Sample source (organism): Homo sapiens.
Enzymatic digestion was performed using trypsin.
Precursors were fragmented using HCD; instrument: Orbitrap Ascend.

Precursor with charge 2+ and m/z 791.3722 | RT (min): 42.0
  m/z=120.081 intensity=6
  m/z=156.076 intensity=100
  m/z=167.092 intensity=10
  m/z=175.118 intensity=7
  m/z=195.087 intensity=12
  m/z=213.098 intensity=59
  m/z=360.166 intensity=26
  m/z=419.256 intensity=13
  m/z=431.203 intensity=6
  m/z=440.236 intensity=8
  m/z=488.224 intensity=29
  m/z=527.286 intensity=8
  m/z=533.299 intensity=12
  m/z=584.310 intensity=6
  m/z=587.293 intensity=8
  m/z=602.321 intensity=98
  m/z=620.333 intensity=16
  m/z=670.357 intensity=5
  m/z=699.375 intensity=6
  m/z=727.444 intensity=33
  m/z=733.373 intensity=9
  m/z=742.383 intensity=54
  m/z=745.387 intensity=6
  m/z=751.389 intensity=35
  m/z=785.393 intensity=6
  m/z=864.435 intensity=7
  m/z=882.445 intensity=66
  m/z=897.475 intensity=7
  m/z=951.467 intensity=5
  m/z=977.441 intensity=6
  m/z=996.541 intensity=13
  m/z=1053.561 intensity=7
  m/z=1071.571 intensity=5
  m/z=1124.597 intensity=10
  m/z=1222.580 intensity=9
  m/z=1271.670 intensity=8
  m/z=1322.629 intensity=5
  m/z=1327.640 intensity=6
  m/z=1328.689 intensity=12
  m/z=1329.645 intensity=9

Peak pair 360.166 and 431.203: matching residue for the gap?
Peak-to-peak difference 71.037; matches alanine (A), residue mass 71.037.

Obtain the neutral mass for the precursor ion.
Applying (m/z − 1.00728) × 2 yields 1580.730 Da.

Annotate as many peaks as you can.
156.076 is y1 | 213.098 is y2 | 360.166 is y3 | 431.203 is y4 | 488.224 is y5 | 587.293 is y6 | 785.393 is y8 | 882.445 is y9 | 419.256 is b1 | 533.299 is b2 | 1222.580 is b9 | 195.087 is y2-H2O | 864.435 is y9-H2O | 951.467 is y10-H3PO4 | 602.321 is b3-H3PO4 | 699.375 is b4-H3PO4 | 897.475 is b6-H3PO4 | 977.441 is b6-H2O | 996.541 is b7-H3PO4 | 1053.561 is b8-H3PO4 | 1124.597 is b9-H3PO4 | 1271.670 is b10-H3PO4 | 1328.689 is b11-H3PO4 | 742.383 is p-H3PO4²⁺ | 120.081 is immonium F

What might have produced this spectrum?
{"(+304.21)-NNS(+79.97)PPTVGAFGH": "99%"}

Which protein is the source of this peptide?
Ankyrin repeat and LEM domain-containing protein 2 (ANKLE2, Q86XL3), residues 660 to 671.

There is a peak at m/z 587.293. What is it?
m/z 587.293, ion y6, the last 6 residues (VGAFGH), charge 1+.

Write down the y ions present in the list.
y1, y2, y3, y4, y5, y6, y8 and y9.